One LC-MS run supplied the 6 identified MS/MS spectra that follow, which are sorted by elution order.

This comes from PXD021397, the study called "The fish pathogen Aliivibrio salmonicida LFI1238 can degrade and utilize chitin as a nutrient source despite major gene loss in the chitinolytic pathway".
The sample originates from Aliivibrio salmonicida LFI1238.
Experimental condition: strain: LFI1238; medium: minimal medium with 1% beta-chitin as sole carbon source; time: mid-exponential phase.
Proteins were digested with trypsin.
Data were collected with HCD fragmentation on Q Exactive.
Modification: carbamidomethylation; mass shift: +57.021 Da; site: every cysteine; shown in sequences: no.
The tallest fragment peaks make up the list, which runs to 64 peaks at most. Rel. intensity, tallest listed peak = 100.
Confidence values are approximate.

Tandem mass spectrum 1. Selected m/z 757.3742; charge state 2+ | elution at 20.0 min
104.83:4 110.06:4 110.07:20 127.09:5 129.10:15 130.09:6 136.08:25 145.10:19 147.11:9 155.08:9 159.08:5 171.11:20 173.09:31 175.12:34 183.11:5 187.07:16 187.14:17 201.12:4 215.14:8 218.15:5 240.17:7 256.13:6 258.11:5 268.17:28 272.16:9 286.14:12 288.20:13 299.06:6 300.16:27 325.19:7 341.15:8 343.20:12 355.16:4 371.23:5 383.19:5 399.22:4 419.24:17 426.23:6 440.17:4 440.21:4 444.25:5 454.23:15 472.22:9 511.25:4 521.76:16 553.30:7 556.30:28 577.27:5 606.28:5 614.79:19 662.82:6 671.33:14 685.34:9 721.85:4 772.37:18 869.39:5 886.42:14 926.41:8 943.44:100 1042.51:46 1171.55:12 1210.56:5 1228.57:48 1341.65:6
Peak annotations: 175.12 y1; 288.20 y2; 419.24 y3; 556.30 y4; 685.34 y5; 772.37 y6; 886.42 y7; 943.44 y8; 472.22 y8++; 1042.51 y9; 521.76 y9++; 1171.55 y10; 1228.57 y11; 614.79 y11++; 1341.65 y12; 671.33 y12++; 721.85 y13++; 173.09 b2; 343.20 b4; 869.39 y7-NH3; 926.41 y8-NH3; 577.27 y10-H2O++; 1210.56 y11-H2O; 606.28 y11-NH3++; 662.82 y12-NH3++; 155.08 b2-H2O; 268.17 b3-H2O; 325.19 b4-H2O; 454.23 b5-H2O; 553.30 b6-H2O; 145.10 a2; 159.08 internal GE-CO; 171.11 internal IG; 187.07 internal GE; 187.14 internal TI-CO; 215.14 internal TI; 272.16 internal TIG; 286.14 internal GEV; 300.16 internal IGE; 399.22 internal IGEV; 110.07 Imm-H
Candidates:
- ATIGEVGNSEHMLR - almost certain, 99%

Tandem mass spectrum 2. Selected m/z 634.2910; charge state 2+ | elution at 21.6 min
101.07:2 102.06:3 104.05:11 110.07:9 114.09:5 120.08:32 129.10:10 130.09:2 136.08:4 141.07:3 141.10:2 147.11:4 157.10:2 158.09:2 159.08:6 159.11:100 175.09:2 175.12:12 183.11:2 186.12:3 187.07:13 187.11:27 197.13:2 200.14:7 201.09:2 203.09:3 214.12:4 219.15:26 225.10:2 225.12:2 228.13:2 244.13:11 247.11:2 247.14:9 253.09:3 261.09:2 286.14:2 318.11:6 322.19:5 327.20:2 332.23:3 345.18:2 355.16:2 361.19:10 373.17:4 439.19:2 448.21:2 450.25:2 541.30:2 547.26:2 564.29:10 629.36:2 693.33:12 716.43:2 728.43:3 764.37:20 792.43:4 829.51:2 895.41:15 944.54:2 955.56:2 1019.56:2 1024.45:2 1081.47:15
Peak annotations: 175.12 y1; 322.19 y2; 450.25 y3; 564.29 y4; 693.33 y5; 764.37 y6; 895.41 y7; 448.21 y7++; 1024.45 y8; 1081.47 y9; 187.11 b2; 244.13 b3; 373.17 b4; 158.09 y1-NH3; 547.26 y4-NH3; 355.16 b4-H2O; 159.11 a2; 345.18 a4; 129.10 internal VG-CO; 157.10 internal VG; 159.08 internal GE-CO; 175.09 internal MA-CO; 187.07 internal GE; 201.09 internal AE; 203.09 internal MA; 261.09 internal EM; 286.14 internal VGE; 318.11 internal GEM; 101.07 Imm-Q; 102.06 Imm-E; 104.05 Imm-M; 120.08 Imm-F
Candidates:
- SVGEMAENQFR - almost certain, 99%
Probable second peptide in the scan: FVNIVM[Oxidation]VDGKK, charge 2, m/z 633.35; its peaks: 147.11 y1; 247.14 b2; 332.23 y3; 361.19 b3; 792.43 y7; 1019.56 y9

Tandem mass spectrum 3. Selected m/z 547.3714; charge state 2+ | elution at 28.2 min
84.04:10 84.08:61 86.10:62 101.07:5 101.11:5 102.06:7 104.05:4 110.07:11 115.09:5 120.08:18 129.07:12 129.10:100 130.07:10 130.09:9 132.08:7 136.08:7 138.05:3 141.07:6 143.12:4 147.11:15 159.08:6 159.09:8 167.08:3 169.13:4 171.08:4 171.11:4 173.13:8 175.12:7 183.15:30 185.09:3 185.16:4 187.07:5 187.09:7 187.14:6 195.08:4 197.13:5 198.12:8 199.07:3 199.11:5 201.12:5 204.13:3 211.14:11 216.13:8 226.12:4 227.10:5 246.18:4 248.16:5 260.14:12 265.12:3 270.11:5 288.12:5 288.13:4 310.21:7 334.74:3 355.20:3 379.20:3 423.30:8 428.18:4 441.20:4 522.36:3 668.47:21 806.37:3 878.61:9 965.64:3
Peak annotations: 147.11 y1; 246.18 y2; 668.47 y6; 334.74 y6++; 878.61 y8; 965.64 y9; 216.13 b2; 129.10 y1-H2O; 130.09 y1-NH3; 198.12 b2-H2O; 199.11 b2-NH3; 101.11 a1; 310.21 internal IPV; 423.30 internal IPVL; 522.36 internal PVLLV; 84.08 Imm-K-NH3; 86.10 Imm-L/I
Candidates:
- KSPIPVLLVK - almost certain, 99%

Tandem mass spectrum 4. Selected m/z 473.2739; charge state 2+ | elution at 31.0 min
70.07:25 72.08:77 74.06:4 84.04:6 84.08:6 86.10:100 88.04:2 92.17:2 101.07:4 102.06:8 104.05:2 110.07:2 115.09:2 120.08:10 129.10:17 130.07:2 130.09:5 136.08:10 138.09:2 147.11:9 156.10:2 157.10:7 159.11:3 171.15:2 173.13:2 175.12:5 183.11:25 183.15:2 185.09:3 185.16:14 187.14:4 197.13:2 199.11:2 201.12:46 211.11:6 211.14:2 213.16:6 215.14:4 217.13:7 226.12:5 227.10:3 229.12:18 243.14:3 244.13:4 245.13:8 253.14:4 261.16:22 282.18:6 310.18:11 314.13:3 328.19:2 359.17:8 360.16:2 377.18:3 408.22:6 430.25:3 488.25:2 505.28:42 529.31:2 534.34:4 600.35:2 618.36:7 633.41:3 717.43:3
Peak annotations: 147.11 y1; 261.16 y2; 408.22 y3; 505.28 y4; 253.14 y4++; 618.36 y5; 717.43 y6; 229.12 b2; 328.19 b3; 129.10 y1-H2O; 130.09 y1-NH3; 243.14 y2-H2O; 244.13 y2-NH3; 488.25 y4-NH3; 211.11 b2-H2O; 310.18 b3-H2O; 102.06 a1; 201.12 a2; 183.15 internal LP-CO; 185.16 internal VL-CO; 211.14 internal LP; 213.16 internal VL; 217.13 internal PF-CO; 245.13 internal PF; 359.17 internal PFN; 70.07 Imm-P; 72.08 Imm-V; 84.04 Imm-E-H2O; 84.08 Imm-K-NH3; 86.10 Imm-L/I; 120.08 Imm-F
Candidates:
- EVVLPFNK - almost certain, 99%

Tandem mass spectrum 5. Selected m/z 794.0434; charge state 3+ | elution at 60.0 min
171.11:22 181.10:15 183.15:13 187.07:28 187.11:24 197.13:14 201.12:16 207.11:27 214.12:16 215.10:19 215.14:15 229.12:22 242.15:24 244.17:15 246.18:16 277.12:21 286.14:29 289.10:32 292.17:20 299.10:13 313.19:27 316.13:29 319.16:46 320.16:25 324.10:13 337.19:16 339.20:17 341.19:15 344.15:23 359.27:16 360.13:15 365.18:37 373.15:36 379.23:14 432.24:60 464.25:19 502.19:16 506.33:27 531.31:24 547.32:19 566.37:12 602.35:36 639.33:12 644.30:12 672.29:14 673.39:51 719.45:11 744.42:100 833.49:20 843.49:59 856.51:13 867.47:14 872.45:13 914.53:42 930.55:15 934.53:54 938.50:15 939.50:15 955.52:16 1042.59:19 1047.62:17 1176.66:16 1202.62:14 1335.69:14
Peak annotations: 319.16 y3; 432.24 y4; 531.31 y5; 602.35 y6; 673.39 y7; 744.42 y8; 843.49 y9; 914.53 y10; 1042.59 y11; 1202.62 y12; 187.07 b2; 373.15 b3; 502.19 b4; 672.29 b6; 644.30 a6; 214.12 internal AAA; 242.15 internal AVA; 286.14 internal GID; 313.19 internal AVAA; 344.15 internal DVE; 360.13 internal CQA
Candidates:
- GEWEGIDVEYCQAVAAAVLGDK - almost certain, 99%

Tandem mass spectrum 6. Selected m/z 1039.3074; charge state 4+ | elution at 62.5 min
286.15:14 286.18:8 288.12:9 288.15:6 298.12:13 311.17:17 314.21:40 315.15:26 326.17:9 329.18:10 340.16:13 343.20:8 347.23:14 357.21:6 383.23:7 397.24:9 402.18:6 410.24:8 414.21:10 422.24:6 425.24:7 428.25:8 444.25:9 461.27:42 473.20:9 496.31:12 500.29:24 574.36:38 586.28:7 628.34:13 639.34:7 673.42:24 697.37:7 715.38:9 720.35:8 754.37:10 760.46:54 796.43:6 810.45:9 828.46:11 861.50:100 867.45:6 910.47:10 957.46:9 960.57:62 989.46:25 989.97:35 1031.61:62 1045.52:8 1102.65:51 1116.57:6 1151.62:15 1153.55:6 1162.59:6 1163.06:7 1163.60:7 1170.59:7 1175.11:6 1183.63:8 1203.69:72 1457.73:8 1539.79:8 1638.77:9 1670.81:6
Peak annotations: 347.23 y3; 461.27 y4; 574.36 y5; 673.42 y6; 760.46 y7; 861.50 y8; 960.57 y9; 1031.61 y10; 1102.65 y11; 1203.69 y12; 314.21 b3; 500.29 b4; 628.34 b5; 715.38 b6; 828.46 b7; 1116.57 b10; 1183.63 b21++; 444.25 y4-NH3; 697.37 b6-H2O; 810.45 b7-H2O; 1670.81 b15-NH3; 1175.11 b21-NH3++; 286.15 internal VW; 286.18 internal AIT; 288.12 internal TEG; 288.15 internal SLS; 311.17 internal QSL-H2O; 315.15 internal WQ; 329.18 internal QSL; 343.20 internal TAAV; 357.21 internal ITAA; 383.23 internal PAIT; 402.18 internal WQS; 414.21 internal VWQ; 428.25 internal VINT; 473.20 internal QQDT
Candidates:
- TLVWQSLSNSQQDTVLQRPAITEGANITAAVTSVINTVK - highly likely, 90%